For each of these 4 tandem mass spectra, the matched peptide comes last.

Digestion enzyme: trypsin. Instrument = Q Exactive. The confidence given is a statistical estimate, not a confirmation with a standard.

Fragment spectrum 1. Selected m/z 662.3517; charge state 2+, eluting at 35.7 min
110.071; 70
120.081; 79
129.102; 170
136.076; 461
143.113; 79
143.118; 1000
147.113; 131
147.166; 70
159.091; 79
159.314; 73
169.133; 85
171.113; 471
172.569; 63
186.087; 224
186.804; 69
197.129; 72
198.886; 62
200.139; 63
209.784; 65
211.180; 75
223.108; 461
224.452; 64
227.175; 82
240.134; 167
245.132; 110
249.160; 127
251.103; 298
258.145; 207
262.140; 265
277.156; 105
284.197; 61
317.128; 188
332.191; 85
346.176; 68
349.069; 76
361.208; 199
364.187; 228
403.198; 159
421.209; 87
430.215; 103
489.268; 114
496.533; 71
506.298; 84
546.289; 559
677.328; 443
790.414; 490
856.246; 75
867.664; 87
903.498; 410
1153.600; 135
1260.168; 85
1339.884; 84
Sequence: GISYLLMGQVDK
Confidence: 99%
Mods: none
Calculated monoisotopic mass: 1322.6904 Da
Measured neutral mass: 1322.689 Da
Residues whose order the peaks leave open: G1-I2
Ion assignments: a2 (143.12) | y5 (546.29) | y7 (790.41) | b2 (171.11) | Y immonium (136.08) | int(SY-CO) (223.11) | y6 (677.33) | y8 (903.50) | int(SY) (251.10) | y2 (262.14) | int(ISY) (364.19) | int(GQ) (186.09) | b3 (258.15) | y3 (361.21) | int(MGQ) (317.13) | y1-H2O (129.10) | b3-H2O (240.13) | b4-H2O (403.20) | y10 (1153.60) | y1 (147.11) | int(YL-CO) (249.16) | y4 (489.27) | int(LM) (245.13) | int(YL) (277.16) | int(LMGQ) (430.22) | b4 (421.21) | int(LL) (227.18) | int(ISY-H2O) (346.18)

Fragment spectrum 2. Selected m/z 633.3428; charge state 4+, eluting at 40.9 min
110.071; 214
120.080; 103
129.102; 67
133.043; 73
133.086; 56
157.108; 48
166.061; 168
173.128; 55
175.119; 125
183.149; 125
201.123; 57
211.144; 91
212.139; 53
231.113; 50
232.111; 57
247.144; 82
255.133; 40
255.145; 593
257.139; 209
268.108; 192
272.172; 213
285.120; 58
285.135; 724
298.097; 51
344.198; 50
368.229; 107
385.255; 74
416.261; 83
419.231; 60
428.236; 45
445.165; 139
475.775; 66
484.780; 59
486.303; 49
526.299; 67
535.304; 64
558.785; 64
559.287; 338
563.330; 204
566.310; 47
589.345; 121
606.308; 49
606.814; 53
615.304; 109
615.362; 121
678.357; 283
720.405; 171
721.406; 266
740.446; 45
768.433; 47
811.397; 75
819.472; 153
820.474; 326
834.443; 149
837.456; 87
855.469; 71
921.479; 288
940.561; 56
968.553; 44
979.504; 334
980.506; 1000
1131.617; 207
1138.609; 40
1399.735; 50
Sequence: VLRPGSSASLTC(+57.02)VAPLSGVDFQLR
Confidence: 90%
Mods: carbamidomethylation on C12
Calculated monoisotopic mass: 2529.3373 Da
Measured neutral mass: 2529.342 Da
Residues whose order the peaks leave open: V1-A8, C12-A14, P15-L16, G18-V19, Q22-L23
Ion assignments: y8 (921.48) | y5 (678.36) | y10 (1131.62) | y4 (563.33) | y7 (834.44) | y1 (175.12) | F immonium (120.08) | b9-H2O (837.46) | y3 (416.26) | C(cam) immonium (133.04) | b9 (855.47) | b11-H2O++ (526.30) | b10-H2O++ (475.78) | b11++ (535.30) | b9-H2O++ (419.23) | b10++ (484.78) | a10 (940.56) | b12-H2O++ iso1 (606.81) | b14 (1399.74) | b12-H2O++ (606.31) | y1-H2O (157.11) | y10++ (566.31) | b8 (768.43) | b9++ (428.24) | a8 (740.45) | b10 (968.55)

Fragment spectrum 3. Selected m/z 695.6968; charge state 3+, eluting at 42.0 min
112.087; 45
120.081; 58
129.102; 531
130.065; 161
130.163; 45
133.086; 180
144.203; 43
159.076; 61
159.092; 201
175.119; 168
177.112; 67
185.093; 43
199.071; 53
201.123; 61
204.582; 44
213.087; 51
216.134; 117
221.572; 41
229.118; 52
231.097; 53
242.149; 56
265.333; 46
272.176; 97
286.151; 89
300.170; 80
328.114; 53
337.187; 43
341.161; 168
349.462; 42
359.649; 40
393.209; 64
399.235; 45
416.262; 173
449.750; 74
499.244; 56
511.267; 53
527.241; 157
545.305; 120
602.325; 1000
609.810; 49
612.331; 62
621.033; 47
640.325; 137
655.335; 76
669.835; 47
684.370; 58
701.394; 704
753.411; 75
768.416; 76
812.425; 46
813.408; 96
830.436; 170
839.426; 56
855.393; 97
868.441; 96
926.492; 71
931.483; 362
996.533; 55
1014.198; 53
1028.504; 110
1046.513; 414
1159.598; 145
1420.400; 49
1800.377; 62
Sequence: ASKPGWWLLDTEVGEIQR
Confidence: 99%
Mods: none
Calculated monoisotopic mass: 2084.0691 Da
Measured neutral mass: 2084.069 Da
Residues whose order the peaks leave open: A1-S2, K3-W7, I16-Q17
Ion assignments: y5 (602.33) | y6 (701.39) | y9 (1046.51) | y8 (931.48) | W immonium (159.09) | y3 (416.26) | y7 (830.44) | int(PGW) (341.16) | y1 (175.12) | int(PGWW) (527.24) | y10 (1159.60) | int(PGWWL) (640.33) | y4 (545.31) | int(SK) (216.13) | y9-H2O (1028.50) | int(WL-CO) (272.18) | b7 (813.41) | y2-NH3 (286.15) | int(WL) (300.17) | int(PGWWLL) (753.41) | b8 (926.49) | int(LD-CO) (201.12) | b2 (159.08) | y6-NH3 (684.37) | int(IQ) (242.15) | int(TE) (231.10) | int(LD) (229.12) | int(TE-H2O) (213.09) | y7-H2O (812.43) | y3-NH3 (399.24) | R-NH3 immonium (112.09)

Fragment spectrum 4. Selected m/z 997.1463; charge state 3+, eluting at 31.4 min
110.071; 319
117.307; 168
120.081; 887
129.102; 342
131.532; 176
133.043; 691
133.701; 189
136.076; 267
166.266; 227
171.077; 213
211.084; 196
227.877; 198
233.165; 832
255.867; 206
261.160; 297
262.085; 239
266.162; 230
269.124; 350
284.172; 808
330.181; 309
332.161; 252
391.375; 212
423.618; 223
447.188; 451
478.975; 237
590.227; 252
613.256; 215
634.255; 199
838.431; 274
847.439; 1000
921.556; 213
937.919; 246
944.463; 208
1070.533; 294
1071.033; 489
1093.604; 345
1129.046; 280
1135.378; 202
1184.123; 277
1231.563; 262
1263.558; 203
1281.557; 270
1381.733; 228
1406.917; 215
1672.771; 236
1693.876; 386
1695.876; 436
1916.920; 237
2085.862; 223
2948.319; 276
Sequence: FLC(+57.02)TGGVDPYADPNTC(+57.02)KGDSGGPLIIHK
Confidence: 90%
Mods: carbamidomethylation on C3 and carbamidomethylation on C16
Calculated monoisotopic mass: 2988.4110 Da
Measured neutral mass: 2988.417 Da
Residues whose order the peaks leave open: F1-L2, C3-D8, P9-D12, P13-T15, C16-K17, G18-D19, S20-I26, H27-K28
Ion assignments: y16++ (847.44) | F immonium (120.08) | a2 (233.17) | y2 (284.17) | C(cam) immonium (133.04) | y20++ iso1 (1071.03) | int(DPYA) (447.19) | y16 (1693.88) | y11 (1093.60) | y1-H2O (129.10) | H immonium (110.07) | b2 (261.16) | y20++ (1070.53) | y16-H2O++ (838.43) | Y immonium (136.08) | int(PYA) (332.16) | int(C(+57.02)T) (262.09) | y2-H2O (266.16) | y13 (1381.73) | y9 (921.56)